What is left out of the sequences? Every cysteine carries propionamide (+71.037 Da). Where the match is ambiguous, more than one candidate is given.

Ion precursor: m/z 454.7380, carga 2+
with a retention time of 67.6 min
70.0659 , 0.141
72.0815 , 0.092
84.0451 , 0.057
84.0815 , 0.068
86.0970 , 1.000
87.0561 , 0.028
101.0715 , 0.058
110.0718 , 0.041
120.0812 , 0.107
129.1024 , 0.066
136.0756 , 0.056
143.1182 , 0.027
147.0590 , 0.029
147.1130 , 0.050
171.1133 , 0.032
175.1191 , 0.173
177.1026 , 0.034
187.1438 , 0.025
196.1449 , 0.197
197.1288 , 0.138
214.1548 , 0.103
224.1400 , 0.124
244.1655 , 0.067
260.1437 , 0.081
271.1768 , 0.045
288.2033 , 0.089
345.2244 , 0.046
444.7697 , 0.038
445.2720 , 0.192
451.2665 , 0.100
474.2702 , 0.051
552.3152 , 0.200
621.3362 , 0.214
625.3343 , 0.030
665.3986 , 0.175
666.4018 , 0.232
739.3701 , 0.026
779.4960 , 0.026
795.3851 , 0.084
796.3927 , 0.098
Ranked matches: {"LCFEGLR": "99%"}
Modified residues: only the fixed ones | Molecular formula: C40H65N11O11S | Monoisotopic mass: 907.4586 Da | Precursor error: +3.2 ppm | Explained intensity: 45% | Residues the ladder does not order: none
Peaks accounted for:
m/z 175.1191: y1
m/z 288.2033: y2
m/z 345.2244: y3
m/z 474.2702: y4
m/z 621.3362: y5
m/z 795.3851: y6
m/z 271.1768: y2-NH3
m/z 260.1437: a2
m/z 143.1182: int(GL-CO)
m/z 171.1133: int(GL)
m/z 84.0451: imm E-H2O
m/z 86.0970: imm L/I
m/z 120.0812: imm F

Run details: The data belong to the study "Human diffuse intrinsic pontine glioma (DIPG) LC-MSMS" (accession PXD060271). Taxonomy: Homo sapiens. Enzyme used for proteolysis: trypsin. Which instrument and fragmentation? Q Exactive HF and HCD.